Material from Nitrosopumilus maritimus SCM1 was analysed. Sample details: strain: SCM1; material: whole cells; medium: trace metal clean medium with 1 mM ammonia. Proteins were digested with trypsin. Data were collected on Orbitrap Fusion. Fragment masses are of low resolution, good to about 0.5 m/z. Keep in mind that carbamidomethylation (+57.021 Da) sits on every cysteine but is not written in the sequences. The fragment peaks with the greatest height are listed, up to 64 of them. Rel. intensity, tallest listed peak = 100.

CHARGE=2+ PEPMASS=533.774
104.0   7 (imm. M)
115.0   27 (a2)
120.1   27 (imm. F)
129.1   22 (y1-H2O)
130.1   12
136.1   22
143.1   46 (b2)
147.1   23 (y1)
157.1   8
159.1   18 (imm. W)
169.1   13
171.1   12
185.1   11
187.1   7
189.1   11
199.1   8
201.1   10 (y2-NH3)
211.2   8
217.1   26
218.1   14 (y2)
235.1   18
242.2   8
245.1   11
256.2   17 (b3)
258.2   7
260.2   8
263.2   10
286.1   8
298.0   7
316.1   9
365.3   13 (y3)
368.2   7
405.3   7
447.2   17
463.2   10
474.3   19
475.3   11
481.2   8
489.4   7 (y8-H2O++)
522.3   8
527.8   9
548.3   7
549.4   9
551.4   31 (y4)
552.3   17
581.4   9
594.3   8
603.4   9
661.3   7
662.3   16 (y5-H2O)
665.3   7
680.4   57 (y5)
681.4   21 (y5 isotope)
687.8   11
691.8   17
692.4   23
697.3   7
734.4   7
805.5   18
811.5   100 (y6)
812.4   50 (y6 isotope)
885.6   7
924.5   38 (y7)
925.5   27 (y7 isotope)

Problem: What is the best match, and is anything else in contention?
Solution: AAIMEWFAK - 0.99